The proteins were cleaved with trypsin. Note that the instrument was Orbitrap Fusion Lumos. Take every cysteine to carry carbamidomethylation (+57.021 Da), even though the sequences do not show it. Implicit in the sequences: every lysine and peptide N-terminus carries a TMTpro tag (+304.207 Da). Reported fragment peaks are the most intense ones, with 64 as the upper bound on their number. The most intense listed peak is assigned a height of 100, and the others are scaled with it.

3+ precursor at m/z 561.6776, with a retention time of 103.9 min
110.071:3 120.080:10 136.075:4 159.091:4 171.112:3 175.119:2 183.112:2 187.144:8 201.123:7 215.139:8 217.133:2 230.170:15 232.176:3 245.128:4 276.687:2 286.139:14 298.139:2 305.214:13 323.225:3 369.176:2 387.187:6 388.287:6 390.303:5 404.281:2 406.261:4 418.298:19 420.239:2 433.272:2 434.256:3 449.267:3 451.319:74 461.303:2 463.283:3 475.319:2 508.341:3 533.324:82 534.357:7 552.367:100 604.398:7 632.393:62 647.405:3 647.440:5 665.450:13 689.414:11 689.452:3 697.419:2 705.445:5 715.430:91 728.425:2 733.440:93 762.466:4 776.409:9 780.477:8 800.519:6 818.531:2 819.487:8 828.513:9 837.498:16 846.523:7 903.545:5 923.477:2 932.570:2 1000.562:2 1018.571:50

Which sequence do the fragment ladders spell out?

The uncharged mass of the precursor at m/z 561.6776 (3+) is 1682.011 Da.

y ions, from the C-terminus, starting at water plus a proton (19.018):
y1 451.319: +432.301 = K(+304.21)
y2 552.367: +101.048 = T
y3 665.450: +113.083 = L/I
y4 780.477: +115.027 = D
y5 837.498: +57.021 = G
The whole peptide (MH+) lies 845.52 above the last y ion, matching an unassigned stretch

b-ion series, N-terminus onward, starting at 1.007 (a proton):
b1 418.298: +417.291 = L/I with the terminal +304.21
b2 533.324: +115.026 = D
b3 632.393: +99.069 = V
b4 733.440: +101.047 = T
b5 846.523: +113.083 = L/I
b6 903.545: +57.022 = G
b7 1018.571: +115.026 = D
Spacing between the final b ion and MH+ minus water: 646.44 = an unassigned stretch

It matches LDVTLGDLTK, which is 1682.011 Da by calculation. The masses do not tell L from I, so that choice is not read from the ladders.

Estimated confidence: 99%
Fragment annotation:
- 171.11: internal LG
- 183.11: internal VT-H2O
- 187.14: internal TL-CO
- 201.12: internal VT
- 215.14: internal TL
- 276.69: y2(2+)
- 286.14: internal LGD
- 305.21: intact tag
- 387.19: internal TLGD
- 390.30: a1
- 418.30: b1
- 451.32: y1
- 533.32: b2
- 534.36: y2-H2O
- 552.37: y2
- 604.40: a3
- 632.39: b3
- 647.44: y3-H2O
- 665.45: y3
- 705.45: a4
- 715.43: b4-H2O
- 733.44: b4
- 762.47: y4-H2O
- 780.48: y4
- 818.53: a5
- 819.49: y5-H2O
- 828.51: b5-H2O
- 837.50: y5
- 846.52: b5
- 903.55: b6
- 932.57: y6-H2O
- 1000.56: b7-H2O
- 1018.57: b7